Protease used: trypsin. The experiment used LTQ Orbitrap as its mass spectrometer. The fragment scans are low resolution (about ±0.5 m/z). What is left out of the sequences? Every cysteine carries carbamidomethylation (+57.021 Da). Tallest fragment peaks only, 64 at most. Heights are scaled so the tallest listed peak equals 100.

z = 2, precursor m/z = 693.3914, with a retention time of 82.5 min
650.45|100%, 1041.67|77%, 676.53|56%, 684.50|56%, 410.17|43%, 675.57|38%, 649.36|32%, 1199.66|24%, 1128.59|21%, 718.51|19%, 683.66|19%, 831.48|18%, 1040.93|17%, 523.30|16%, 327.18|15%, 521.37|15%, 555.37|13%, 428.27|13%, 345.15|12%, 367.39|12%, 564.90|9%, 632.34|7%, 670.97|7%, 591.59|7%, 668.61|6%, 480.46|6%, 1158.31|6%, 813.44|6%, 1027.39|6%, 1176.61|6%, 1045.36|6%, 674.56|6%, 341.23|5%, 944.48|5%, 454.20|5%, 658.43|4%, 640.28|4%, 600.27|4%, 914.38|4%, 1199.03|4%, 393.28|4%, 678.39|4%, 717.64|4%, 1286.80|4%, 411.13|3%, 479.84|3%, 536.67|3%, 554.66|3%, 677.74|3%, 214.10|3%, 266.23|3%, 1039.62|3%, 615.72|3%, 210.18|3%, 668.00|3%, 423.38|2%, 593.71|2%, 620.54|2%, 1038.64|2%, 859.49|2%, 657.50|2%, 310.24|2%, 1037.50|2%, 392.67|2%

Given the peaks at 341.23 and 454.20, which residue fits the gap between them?
The residue mass of leucine or isoleucine (L/I) is 113.08, which matches the gap of 112.97.

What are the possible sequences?
- VSASPLLYTLMGK[+6.0201], probability 99%

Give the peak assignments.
{"y2": 210.18, "b4-H2O": 327.18, "y3": 341.23, "b4": 345.15, "y4": 454.20, "y9^2": 521.37, "y5 or b6": 555.37, "y10^2": 564.90, "b7-H2O": 650.45, "precursor-H2O^2": 684.50, "y6": 718.51, "y7 or b8": 831.48, "y9": 1041.67, "y10": 1128.59, "b11": 1176.61, "y11": 1199.66, "y12": 1286.80}

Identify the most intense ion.
Assignment for m/z 650.45: b7-H2O, i.e. the first 7 residues (VSASPLL), charge 1+ after loss of water.

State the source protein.
Transferrin receptor protein 1 (Tfrc, Q62351), residues 499 to 511.

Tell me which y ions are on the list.
y2, y3, y4, y6, y9, y10, y11 and y12.

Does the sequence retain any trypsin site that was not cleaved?
No.